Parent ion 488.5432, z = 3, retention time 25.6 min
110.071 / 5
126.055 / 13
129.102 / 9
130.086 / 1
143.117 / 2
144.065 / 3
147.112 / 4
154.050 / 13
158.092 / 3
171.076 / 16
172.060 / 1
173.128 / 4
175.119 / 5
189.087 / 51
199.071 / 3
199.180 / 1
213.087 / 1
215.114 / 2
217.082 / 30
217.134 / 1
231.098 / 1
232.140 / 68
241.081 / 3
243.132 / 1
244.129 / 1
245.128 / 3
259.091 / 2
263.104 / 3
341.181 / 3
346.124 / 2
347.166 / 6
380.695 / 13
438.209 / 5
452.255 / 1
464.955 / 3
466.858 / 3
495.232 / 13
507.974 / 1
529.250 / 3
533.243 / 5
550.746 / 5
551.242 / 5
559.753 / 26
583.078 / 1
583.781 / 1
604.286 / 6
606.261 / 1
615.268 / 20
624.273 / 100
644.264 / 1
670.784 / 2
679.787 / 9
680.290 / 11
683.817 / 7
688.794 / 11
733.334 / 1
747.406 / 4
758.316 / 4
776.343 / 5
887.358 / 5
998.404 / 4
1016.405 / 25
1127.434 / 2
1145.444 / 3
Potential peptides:
1) SEEENDRAWDGR [99%]
Modified residues: none
Calculated monoisotopic mass: 1462.6073 Da
Mass error: +0.3 ppm
Share of listed intensity explained: 72%
Neutral mass: 1462.608 Da
Residues whose order the peaks leave open: none
Peak assignments: y10(2+) = 624.27 | y2 = 232.14 | a2 = 189.09 | b2 = 217.08 | y9(2+) = 559.75 | y10-H2O(2+) = 615.27 | y6(2+) = 380.70 | y8(2+) = 495.23 | y11(2+) = 688.79 | y11-H2O(2+) M+1 = 680.29 | y11-H2O(2+) = 679.79 | y5 = 604.29 | y3 = 347.17 | y9-NH3(2+) = 551.24 | y9-H2O(2+) = 550.75 | y1 = 175.12 | y4 = 533.24 | y7(2+) = 438.21 | internal EE-H2O = 241.08 | internal DRAW = 529.25 | y1-NH3 = 158.09 | b2-H2O = 199.07 | y2-NH3 = 215.11 | b3 = 346.12 | internal EE = 259.09 | internal EE-CO = 231.10

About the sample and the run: Origin (species): Homo sapiens. Fragmentation: HCD.